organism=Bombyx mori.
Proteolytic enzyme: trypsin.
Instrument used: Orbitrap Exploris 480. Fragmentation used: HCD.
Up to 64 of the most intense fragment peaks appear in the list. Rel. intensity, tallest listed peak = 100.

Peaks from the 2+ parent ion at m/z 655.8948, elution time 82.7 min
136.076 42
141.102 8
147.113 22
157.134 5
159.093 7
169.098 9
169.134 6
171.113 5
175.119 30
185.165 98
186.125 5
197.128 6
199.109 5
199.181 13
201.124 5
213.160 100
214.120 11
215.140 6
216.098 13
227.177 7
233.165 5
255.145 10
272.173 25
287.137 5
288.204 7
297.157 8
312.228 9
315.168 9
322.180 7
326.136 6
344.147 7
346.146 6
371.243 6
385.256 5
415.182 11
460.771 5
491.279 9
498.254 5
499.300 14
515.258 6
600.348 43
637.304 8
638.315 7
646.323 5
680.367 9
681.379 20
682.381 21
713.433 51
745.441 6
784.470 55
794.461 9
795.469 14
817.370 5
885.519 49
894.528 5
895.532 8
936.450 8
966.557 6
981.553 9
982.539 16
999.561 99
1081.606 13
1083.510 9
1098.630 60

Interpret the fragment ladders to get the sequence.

From precursor m/z 655.8948 and charge 2+, the neutral mass comes to 1309.775 Da.

y-ion ladder, read starting at the C-terminus, from H2O plus a proton (19.018):
y1 175.119: +156.101 = R
y2 272.173: +97.054 = P
y3 385.256: +113.083 = L/I
y4 499.300: +114.044 = N
y5 600.348: +101.048 = T
y6 713.433: +113.085 = L/I
y7 784.470: +71.037 = A
y8 885.519: +101.049 = T
y9 999.561: +114.042 = N
y10 1098.630: +99.069 = V
Remainder from the last y ion to MH+: 212.15 = a gap consistent with L/I + V

b series (read from the N-terminus; start 1.007, a proton):
b2 213.160: +212.153 = a gap consistent with L/I + V
b3 312.228: +99.068 = V

So far the sequence reads {212.153}VNTALTNLPR, with masses in place of the unread parts. L = Leu or Ile.

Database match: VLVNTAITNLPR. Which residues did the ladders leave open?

VL accounts for the 212.153 gap (calc. 212.152).
Calculated mass 1309.772 Da; observed 1309.775 Da.

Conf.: confident, 99%
Interpreted peaks: 175.12 y1 | 272.17 y2 | 385.26 y3 | 499.30 y4 | 600.35 y5 | 713.43 y6 | 784.47 y7 | 885.52 y8 | 999.56 y9 | 1098.63 y10 | 213.16 b2 | 312.23 b3 | 255.15 y2-NH3 | 981.55 y9-H2O | 982.54 y9-NH3 | 491.28 y9-H2O^2+ | 1081.61 y10-NH3 | 795.47 b8-NH3 | 185.17 a2 | 186.13 int. VN-CO | 197.13 int. IT-H2O | 214.12 int. VN | 215.14 int. IT | 216.10 int. NT | 287.14 int. NTA | 297.16 int. VNT-H2O | 315.17 int. VNT